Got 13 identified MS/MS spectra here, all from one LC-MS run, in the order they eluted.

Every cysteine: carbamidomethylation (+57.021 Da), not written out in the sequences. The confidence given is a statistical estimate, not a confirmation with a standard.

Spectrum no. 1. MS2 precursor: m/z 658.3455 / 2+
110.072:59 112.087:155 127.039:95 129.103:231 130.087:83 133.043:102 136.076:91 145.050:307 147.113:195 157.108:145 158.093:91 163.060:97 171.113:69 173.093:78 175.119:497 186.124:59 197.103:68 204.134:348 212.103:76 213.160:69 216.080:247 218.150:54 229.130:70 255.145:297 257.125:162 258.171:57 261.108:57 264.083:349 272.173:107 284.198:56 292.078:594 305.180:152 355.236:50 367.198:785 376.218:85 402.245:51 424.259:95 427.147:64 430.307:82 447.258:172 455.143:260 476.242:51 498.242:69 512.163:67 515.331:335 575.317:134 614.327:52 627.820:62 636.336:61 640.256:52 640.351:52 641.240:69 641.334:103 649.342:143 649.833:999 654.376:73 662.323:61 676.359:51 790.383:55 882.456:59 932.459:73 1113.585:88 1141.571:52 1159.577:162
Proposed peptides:
#1 RGVAAAQGGGGSTAR | 0.90
Elemental formula: C51H90N22O19
Residues the ladder does not order: G2-A4, S12-A14
What each peak is:
- parent-17^2, 649.833
- y1, 175.119
- y14, 1159.577
- int. AQG, 257.125
- immonium R-17, 112.087
- y1-18, 157.108
- parent-18^2, 649.342
- y1-17, 158.093
- a14, 1113.585
- b7, 654.376
- y11, 932.459
- y2-17, 229.130
- b2-17, 197.103
- y8, 662.323
- b11, 882.456
- y9, 790.383
- b14, 1141.571
- b12-18^2, 476.242

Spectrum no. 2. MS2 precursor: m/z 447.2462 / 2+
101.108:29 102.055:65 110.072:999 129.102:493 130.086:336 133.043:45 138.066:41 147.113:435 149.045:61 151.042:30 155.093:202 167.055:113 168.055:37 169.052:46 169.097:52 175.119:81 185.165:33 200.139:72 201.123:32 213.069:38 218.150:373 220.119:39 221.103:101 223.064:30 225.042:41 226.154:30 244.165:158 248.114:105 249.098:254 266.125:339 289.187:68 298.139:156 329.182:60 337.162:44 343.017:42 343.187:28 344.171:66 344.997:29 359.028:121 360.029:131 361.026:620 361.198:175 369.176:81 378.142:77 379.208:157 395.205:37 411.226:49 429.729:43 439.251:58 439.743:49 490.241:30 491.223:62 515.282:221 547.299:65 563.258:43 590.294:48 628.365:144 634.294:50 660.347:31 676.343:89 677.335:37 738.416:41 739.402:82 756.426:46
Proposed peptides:
#1 HQLPAEAK | 0.99
Elemental formula: C39H64N12O12
Residues the ladder does not order: P4-A5
What each peak is:
- immonium H, 110.072
- y1-18, 129.102
- y1, 147.113
- y2, 218.150
- b2, 266.125
- y1-17, 130.086
- b2-17, 249.098
- y5, 515.282
- b3-18, 361.198
- b3, 379.208
- int. PAE, 298.139
- y6, 628.365
- b2-18, 248.114
- b6, 676.343
- y7-17, 739.402
- int. PAEA, 369.176
- y2-18, 200.139
- b5, 547.299
- immonium E, 102.055
- y3-18, 329.182
- int. PA, 169.097
- int. LPAE, 411.226
- y7, 756.426
- y7-18, 738.416
- y2-17, 201.123
- immonium K, 101.108

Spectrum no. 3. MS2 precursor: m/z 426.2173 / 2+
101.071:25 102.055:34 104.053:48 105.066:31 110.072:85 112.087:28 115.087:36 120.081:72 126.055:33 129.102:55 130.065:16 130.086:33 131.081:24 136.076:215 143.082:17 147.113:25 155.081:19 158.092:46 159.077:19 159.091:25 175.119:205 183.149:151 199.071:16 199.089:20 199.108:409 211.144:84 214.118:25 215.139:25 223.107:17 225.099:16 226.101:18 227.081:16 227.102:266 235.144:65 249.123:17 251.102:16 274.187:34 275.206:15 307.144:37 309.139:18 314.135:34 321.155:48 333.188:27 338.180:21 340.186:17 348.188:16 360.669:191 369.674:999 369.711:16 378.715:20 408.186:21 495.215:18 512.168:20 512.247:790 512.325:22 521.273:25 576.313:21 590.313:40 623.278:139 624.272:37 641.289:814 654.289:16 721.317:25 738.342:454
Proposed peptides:
#1 LPESSYR | 0.99
Elemental formula: C37H58N10O13
Residues the ladder does not order: none
What each peak is:
- y6^2, 369.674
- y5, 641.289
- y4, 512.247
- y6, 738.342
- int. PE-28, 199.108
- int. PE, 227.102
- immonium Y, 136.076
- y1, 175.119
- y6-18^2, 360.669
- a2, 183.149
- y5-18, 623.278
- b2, 211.144
- y2-17, 321.155
- y1-17, 158.092
- immonium E, 102.055
- int. PES, 314.135
- immonium R-17, 112.087
- y6-17, 721.317
- y2, 338.180
- y3-17, 408.186
- y4-17, 495.215
- int. SY-28, 223.107
- b3, 340.186
- int. SY, 251.102

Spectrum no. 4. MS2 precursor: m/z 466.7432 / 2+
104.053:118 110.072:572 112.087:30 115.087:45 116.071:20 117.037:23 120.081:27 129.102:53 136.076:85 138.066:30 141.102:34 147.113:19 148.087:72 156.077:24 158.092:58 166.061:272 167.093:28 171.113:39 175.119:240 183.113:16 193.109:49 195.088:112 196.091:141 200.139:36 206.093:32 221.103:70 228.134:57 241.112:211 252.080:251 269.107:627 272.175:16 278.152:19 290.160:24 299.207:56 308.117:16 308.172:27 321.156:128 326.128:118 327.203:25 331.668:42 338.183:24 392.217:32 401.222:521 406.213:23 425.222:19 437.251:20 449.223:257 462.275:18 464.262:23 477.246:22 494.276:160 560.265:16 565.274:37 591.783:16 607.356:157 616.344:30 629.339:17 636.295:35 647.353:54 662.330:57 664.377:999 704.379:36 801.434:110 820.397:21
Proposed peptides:
#1 MHGLGVYR | 0.99
Elemental formula: C41H65N13O10S
Residues the ladder does not order: none
What each peak is:
- y6, 664.377
- b2, 269.107
- immonium H, 110.072
- y7^2, 401.222
- y1, 175.119
- a2, 241.112
- y4, 494.276
- y5, 607.356
- y2-17, 321.156
- b3, 326.128
- immonium M, 104.053
- int. HG, 195.088
- y7, 801.434
- immonium Y, 136.076
- y1-17, 158.092
- int. GLG, 228.134
- y6-17, 647.353
- int. GL, 171.113
- immonium R-17, 112.087
- int. HG-28, 167.093
- int. HGL, 308.172
- int. GLGV, 327.203
- y2, 338.183
- y4-17, 477.246
- y3, 437.251
- b3-18, 308.117

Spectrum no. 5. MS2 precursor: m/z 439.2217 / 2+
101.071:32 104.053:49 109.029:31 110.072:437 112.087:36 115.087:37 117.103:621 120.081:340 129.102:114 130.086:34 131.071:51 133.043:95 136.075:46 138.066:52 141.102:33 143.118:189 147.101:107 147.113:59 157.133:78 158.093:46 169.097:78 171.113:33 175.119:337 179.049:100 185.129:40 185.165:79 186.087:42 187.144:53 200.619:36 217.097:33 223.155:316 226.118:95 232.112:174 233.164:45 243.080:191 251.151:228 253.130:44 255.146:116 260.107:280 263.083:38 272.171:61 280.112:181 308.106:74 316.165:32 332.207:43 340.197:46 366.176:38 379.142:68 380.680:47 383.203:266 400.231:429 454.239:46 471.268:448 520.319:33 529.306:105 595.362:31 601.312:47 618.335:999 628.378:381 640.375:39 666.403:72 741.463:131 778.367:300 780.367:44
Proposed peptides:
#1 VCFAPQR | 0.98
Elemental formula: C38H60N12O10S
Residues the ladder does not order: P5-Q6
What each peak is:
- y5, 618.335
- y4, 471.268
- y3, 400.231
- immonium F, 120.081
- y1, 175.119
- y6, 778.367
- b2, 260.107
- y3-17, 383.203
- int. CF-28, 280.112
- a2, 232.112
- immonium C(cam), 133.043
- int. PQ, 226.118
- int. AP, 169.097
- int. CF, 308.106
- int. CFA, 379.142
- y5-17, 601.312
- y4-17, 454.239
- y1-17, 158.093
- immonium R-17, 112.087
- int. AP-28, 141.102
- immonium Q, 101.071
- int. FAP, 316.165

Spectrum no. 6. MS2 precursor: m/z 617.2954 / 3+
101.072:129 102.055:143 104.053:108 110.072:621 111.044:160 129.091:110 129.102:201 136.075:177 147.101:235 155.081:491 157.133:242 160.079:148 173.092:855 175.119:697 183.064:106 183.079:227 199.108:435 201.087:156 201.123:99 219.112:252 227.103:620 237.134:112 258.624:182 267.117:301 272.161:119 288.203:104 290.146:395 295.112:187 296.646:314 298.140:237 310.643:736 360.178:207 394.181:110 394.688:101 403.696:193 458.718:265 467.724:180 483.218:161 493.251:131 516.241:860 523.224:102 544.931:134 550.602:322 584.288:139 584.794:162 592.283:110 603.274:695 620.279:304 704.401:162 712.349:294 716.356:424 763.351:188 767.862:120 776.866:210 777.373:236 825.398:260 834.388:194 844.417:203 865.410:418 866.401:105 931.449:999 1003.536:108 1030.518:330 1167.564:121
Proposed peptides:
#1 EAPEANAHVSQLSPEDR | 0.99
Elemental formula: C76H120N24O30
Residues the ladder does not order: E1-A2, A5-A7, P14-E15
What each peak is:
- y8, 931.449
- y4, 516.241
- a2, 173.092
- y1, 175.119
- y5, 603.274
- immonium H, 110.072
- int. PE, 227.103
- int. PE-28, 199.108
- y6, 716.356
- y2, 290.146
- y9, 1030.518
- y15^3, 550.602
- int. PEANAH, 620.279
- y13^2, 712.349
- y15^2, 825.398
- b3, 298.140
- y14^2 isotope, 777.373
- b2-18, 183.079
- y14^2, 776.866
- y7, 844.417
- y4^2, 258.624
- y10^2 isotope, 584.794
- int. PEANA, 483.218
- b2, 201.087
- a1, 102.055
- y10^2, 584.288
- immonium Q, 101.072
- y14-18^2, 767.862
- int. HV, 237.134
- int. ANAH, 394.181
- int. LS, 201.123

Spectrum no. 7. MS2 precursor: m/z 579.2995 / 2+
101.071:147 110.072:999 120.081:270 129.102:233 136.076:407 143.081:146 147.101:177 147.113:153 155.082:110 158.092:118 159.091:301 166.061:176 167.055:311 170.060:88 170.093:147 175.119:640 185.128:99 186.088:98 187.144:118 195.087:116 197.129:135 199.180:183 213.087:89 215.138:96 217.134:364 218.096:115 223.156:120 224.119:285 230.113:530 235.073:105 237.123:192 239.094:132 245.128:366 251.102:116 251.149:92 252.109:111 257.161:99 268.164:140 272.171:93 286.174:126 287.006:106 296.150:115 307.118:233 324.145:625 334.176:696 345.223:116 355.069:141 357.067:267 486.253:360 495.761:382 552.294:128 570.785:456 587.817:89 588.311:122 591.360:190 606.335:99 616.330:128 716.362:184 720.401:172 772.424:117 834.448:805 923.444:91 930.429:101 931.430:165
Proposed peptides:
#1 WHNEFVAVR | 0.99
Elemental formula: C54H76N16O13
Residues the ladder does not order: F5-V6, A7-V8
What each peak is:
- immonium H, 110.072
- y7, 834.448
- y1, 175.119
- b2, 324.145
- parent-17^2, 570.785
- y8^2, 486.253
- immonium W, 159.091
- immonium F, 120.081
- y5, 591.360
- y6, 720.401
- y1-17, 158.092
- y3, 345.223
- a2, 296.150
- y2-17, 257.161

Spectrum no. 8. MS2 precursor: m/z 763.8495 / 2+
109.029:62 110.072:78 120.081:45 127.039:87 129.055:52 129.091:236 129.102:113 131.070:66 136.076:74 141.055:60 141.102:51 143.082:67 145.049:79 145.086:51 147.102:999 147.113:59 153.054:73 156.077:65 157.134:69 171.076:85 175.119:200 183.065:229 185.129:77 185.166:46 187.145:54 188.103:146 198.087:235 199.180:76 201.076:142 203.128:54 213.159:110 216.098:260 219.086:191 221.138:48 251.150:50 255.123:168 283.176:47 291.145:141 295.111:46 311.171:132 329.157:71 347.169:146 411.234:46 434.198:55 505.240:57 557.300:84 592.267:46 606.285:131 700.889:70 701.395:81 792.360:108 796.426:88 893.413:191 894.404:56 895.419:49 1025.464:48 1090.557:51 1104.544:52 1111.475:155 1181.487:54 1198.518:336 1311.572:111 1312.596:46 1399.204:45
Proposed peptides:
#1 NTISSMTWTASGDR | 0.99
Elemental formula: C62H99N19O24S
Residues the ladder does not order: N1-T2, S5-M6, G12-D13
What each peak is:
- y11, 1198.518
- b2, 216.098
- b2-18, 198.087
- y1, 175.119
- y8, 893.413
- y10, 1111.475
- y3, 347.169
- a2, 188.103
- b3-18, 311.171
- y6, 606.285
- y7, 792.360
- y3-18, 329.157
- y5, 505.240
- y4, 434.198
- y11-17, 1181.487

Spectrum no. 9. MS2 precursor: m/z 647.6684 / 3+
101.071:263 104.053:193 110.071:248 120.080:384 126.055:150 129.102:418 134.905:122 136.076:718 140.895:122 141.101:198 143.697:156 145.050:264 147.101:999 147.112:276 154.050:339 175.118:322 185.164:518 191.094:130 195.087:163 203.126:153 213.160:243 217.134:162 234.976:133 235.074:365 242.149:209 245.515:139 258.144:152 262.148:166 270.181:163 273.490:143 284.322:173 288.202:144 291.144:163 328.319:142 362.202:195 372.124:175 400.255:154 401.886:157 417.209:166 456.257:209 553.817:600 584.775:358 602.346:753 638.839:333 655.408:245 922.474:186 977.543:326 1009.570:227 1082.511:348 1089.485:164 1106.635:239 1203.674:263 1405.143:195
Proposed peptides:
#1 SM[+15.9949]SPFTAPPPAGTVKPPSR | 0.90
Elemental formula: C86H137N23O26S
Residues the ladder does not order: S1-M2, S3-A7, P10-K15
What each peak is:
- y12^2, 602.346
- y11^2, 553.817
- immonium F, 120.080
- b2, 235.074
- b11-18, 1082.511
- y1, 175.118
- y12, 1203.674
- y11, 1106.635
- y10, 1009.570
- y4, 456.257
- immonium M, 104.053
- y2, 262.148
- int. PFTA, 417.209
- int. GTV, 258.144

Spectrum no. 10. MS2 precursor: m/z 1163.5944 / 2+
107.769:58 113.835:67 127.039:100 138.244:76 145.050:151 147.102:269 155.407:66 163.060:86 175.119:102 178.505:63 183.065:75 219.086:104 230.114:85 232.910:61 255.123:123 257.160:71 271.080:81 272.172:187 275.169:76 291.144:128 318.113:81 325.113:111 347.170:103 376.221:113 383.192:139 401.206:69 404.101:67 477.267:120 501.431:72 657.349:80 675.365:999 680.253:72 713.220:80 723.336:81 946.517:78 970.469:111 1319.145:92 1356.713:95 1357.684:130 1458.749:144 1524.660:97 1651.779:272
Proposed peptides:
#1 MGETILSHTGPGAQTGIPTTTQK | 0.90
Elemental formula: C98H164N28O35S
Residues the ladder does not order: M1-E3, T4-T9, G10-Q14, T15-I17, P18-T19, Q22-K23
What each peak is:
- y6, 675.365
- b17, 1651.779
- y4, 477.267
- y3, 376.221
- b9, 970.469
- y14, 1356.713
- b3, 318.113
- y6-18, 657.349
- y9, 946.517
- y2, 275.169
- y2-18, 257.160
- int. GETI, 401.206

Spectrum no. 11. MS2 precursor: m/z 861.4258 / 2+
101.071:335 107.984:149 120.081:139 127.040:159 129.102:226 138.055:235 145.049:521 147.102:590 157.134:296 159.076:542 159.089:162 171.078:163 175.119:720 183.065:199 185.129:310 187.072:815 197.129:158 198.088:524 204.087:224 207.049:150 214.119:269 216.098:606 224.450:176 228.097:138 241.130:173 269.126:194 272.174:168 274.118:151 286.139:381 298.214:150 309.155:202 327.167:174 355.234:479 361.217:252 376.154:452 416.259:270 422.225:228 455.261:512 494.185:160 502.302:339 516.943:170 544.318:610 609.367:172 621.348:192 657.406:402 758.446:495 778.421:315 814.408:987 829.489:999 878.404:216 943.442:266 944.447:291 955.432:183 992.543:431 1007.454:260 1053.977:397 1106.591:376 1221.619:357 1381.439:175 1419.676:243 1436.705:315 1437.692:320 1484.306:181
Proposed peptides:
#1 DAVNTDNYATIQQLR | 0.99
Elemental formula: C72H116N22O27
Residues the ladder does not order: D1-A2, N4-T5, Q13-L14
What each peak is:
- y7, 829.489
- b2, 187.072
- y1, 175.119
- y4, 544.318
- a2, 159.076
- y6, 758.446
- y8, 992.543
- y5, 657.406
- b3, 286.139
- y9, 1106.591
- y10, 1221.619
- immonium Q, 101.071
- y12, 1436.705
- y3, 416.259
- y12-17, 1419.676
- int. TDNY, 494.185

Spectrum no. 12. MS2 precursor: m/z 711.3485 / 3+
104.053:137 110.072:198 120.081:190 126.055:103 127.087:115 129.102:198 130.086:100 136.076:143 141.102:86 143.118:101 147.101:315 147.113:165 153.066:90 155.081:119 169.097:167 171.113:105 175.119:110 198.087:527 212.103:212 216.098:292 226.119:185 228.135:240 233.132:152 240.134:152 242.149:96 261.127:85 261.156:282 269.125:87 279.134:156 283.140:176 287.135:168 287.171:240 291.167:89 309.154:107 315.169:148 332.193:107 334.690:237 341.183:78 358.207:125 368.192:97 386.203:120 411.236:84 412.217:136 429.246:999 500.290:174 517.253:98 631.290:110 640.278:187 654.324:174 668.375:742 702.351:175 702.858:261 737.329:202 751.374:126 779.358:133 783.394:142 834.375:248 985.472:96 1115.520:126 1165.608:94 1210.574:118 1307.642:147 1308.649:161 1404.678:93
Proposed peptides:
#1 GSAVAMGGPPPPQAMDPAAPANK | 0.99
Elemental formula: C91H146N26O29S2
Residues the ladder does not order: G1-A3, P12-Q13, A14-M15, P17-A18
What each peak is:
- y4, 429.246
- y7, 668.375
- b3-18, 198.087
- b3, 216.098
- y2, 261.156
- y14^2, 702.858
- a4, 287.171
- y7^2, 334.690
- int. GGP, 212.103
- y1-18, 129.102
- int. PPQAMD, 640.278
- int. PQ, 226.119
- int. PAN, 283.140
- y5, 500.290
- y13^2, 654.324
- int. PA, 169.097
- y1, 147.113
- y13 isotope, 1308.649
- int. PAA, 240.134
- b4, 315.169
- y13, 1307.642
- y8, 783.394
- immonium M, 104.053
- y4-17, 412.217
- y15^2, 751.374
- a5, 358.207
- b5, 386.203
- int. GP, 155.081
- y12, 1210.574
- int. GP-28, 127.087
- b8, 631.290
- int. GGPP, 309.154
- y3, 332.193
- int. AV, 171.113
- int. AV-28, 143.118
- y1-17, 130.086
- b6, 517.253
- b5-18, 368.192
- y10, 985.472
- int. AVA, 242.149
- y14, 1404.678
- int. PA-28, 141.102
- y4-18, 411.236

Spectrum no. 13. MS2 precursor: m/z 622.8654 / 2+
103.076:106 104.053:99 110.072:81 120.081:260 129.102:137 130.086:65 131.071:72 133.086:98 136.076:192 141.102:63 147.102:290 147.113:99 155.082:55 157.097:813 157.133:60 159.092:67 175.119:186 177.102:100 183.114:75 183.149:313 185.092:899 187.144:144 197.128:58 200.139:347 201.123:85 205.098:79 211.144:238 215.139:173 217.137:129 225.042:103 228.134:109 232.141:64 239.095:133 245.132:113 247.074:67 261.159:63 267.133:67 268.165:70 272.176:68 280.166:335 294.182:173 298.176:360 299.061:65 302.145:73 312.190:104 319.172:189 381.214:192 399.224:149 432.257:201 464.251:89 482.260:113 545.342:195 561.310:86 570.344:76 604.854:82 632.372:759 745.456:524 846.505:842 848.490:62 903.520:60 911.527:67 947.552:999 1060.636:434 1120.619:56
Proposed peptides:
#1 SPLTTLSLLSGR | 0.99
Elemental formula: C54H97N15O18
Residues the ladder does not order: S1-P2
What each peak is:
- y9, 947.552
- b2, 185.092
- y8, 846.505
- a2, 157.097
- y6, 632.372
- y7, 745.456
- y10, 1060.636
- b3, 298.176
- b3-18, 280.166
- int. PL-28, 183.149
- int. PL, 211.144
- y4, 432.257
- y5, 545.342
- b4-18, 381.214
- y3, 319.172
- y1, 175.119
- int. PLT-18, 294.182
- int. LT, 215.139
- b4, 399.224
- int. LT-28, 187.144
- b5-18, 482.260
- int. PLT, 312.190
- int. LS, 201.123
- y11-18^2, 570.344
- int. LS-18, 183.114
- y3-17, 302.145
- y2, 232.141
- int. LT-18, 197.128

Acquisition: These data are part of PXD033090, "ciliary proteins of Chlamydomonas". Sample from Chlamydomonas reinhardtii. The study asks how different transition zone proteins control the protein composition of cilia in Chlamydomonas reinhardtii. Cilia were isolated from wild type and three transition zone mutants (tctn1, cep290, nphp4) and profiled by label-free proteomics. The sample: strain: 21gr (CC-1690, mt+); genotype: wild type; material: cilia. Cleaved with trypsin. For these measurements the instrument was Q Exactive HF and fragmentation was done by HCD.